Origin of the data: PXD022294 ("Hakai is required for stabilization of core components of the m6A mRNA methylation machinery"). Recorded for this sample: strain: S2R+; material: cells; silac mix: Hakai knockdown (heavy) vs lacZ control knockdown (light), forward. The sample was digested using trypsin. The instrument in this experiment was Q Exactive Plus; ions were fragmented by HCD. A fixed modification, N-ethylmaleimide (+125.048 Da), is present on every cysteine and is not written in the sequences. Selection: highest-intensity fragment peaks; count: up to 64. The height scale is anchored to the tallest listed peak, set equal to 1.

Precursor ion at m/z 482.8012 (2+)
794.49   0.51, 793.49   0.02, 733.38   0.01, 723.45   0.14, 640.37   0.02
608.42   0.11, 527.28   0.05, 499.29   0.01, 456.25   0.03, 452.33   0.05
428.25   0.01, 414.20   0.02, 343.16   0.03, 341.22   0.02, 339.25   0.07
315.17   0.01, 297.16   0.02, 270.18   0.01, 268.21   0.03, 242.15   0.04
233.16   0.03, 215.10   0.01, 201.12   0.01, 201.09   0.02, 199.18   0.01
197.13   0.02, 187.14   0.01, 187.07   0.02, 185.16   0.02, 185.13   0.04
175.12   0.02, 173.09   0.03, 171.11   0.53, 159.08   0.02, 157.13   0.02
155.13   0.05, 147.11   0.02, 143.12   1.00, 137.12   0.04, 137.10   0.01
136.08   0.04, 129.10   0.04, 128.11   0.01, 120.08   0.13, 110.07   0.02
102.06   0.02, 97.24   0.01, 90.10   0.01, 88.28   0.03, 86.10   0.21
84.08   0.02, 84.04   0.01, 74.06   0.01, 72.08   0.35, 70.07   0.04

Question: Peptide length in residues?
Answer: 10 amino acid residues.

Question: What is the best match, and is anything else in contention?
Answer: AVADGVIALK[Label:13C(6)15N(2)] (prob. 99%)

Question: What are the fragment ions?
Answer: 72.08 (immonium V), 86.10 (immonium L/I), 137.12 (y1-H2O), 143.12 (a2), 155.13 (y1), 157.13 (internal-IA-CO), 159.08 (internal-AD-CO), 171.11 (b2), 185.13 (internal-IA), 187.07 (internal-AD), 242.15 (b3), 268.21 (y2), 270.18 (internal-GVI), 339.25 (y3), 341.22 (internal-GVIA), 343.16 (internal-VADG), 414.20 (b5), 452.33 (y4), 608.42 (y6), 723.45 (y7), 794.49 (y8)